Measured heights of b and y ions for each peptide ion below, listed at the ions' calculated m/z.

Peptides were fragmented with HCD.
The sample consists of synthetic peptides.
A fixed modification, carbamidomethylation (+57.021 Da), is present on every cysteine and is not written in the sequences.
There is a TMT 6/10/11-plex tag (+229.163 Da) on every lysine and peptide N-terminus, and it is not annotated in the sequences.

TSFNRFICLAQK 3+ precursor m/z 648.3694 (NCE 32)
331.218 22 b1
376.276 44 y1
418.235 50 b5^2+
424.747 11 y5^2+
491.769 11 b6^2+
504.334 56 y2
548.311 11 b7^2+
565.318 17 b3
575.371 100 y3
628.326 39 b8^2+
679.361 6 b4
684.868 28 b9^2+
688.456 56 y4
720.387 44 b10^2+
763.429 22 y10^2+
784.416 39 b11^2+
806.945 78 y11^2+
835.462 11 b5
848.486 89 y5
961.570 22 y6
1108.639 33 y7

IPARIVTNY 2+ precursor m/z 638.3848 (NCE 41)
182.081 5 y1
296.124 6 y2
334.226 29 b4^2+
343.254 90 b1
390.768 4 b5^2+
397.172 3 y3
440.307 6 b2
490.826 4 b7^2+
511.344 16 b3
547.848 8 b8^2+
667.445 3 b4
765.425 3 y6
780.529 1 b5
836.462 3 y7
933.515 100 y8
1094.688 1 b8

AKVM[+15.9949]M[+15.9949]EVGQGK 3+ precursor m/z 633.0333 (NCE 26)
301.207 5 b1
329.736 7 b2^2+
376.276 7 y1
379.270 10 b3^2+
433.297 33 y2
452.788 13 b4^2+
497.265 2 y7^2+
526.306 8 b5^2+
561.356 15 y3
570.783 3 y8^2+
590.827 48 b6^2+
618.377 100 y4
640.361 90 b7^2+
668.872 24 b8^2+
717.446 27 y5
732.901 32 b9^2+
757.534 4 b3
761.412 6 b10^2+
798.946 6 y10^2+
846.488 8 y6
993.524 6 y7
1140.559 3 y8

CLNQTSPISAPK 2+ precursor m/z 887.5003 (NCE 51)
376.276 24 y1
390.201 100 b1
473.328 44 y2
503.285 23 b2
544.366 4 y3
617.328 33 b3
631.398 4 y4
745.386 15 b4
846.434 4 b5
933.466 2 b6